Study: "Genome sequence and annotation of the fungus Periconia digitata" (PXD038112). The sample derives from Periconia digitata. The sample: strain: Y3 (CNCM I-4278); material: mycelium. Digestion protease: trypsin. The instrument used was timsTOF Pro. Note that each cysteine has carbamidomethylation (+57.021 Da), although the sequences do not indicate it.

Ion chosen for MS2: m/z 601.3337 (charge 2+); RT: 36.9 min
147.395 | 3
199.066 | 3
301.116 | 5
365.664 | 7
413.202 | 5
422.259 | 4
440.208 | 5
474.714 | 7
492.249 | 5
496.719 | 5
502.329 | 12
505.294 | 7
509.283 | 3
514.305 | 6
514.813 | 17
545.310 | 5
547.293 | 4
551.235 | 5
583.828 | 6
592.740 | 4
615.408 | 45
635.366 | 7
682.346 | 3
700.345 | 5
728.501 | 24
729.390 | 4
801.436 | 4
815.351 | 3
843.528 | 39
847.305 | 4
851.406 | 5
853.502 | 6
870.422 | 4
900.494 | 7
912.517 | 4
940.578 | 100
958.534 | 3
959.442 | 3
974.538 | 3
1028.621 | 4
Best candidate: SSSPDLLTLLR (99%)
Modified residues: none; Calculated mass: 1200.6714 Da; Bond coverage: 6 of 10; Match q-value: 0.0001; Precursor neutral mass: 1200.653 Da
Matched peaks: 413.20 [int SPDL], 422.26 [y(7)++], 502.33 [y(4)], 505.29 [y(9)-H2O++], 514.31 [y(9)++], 615.41 [y(5)], 682.35 [b(7)-H2O], 700.35 [b(7)], 728.50 [y(6)], 843.53 [y(7)], 940.58 [y(8)]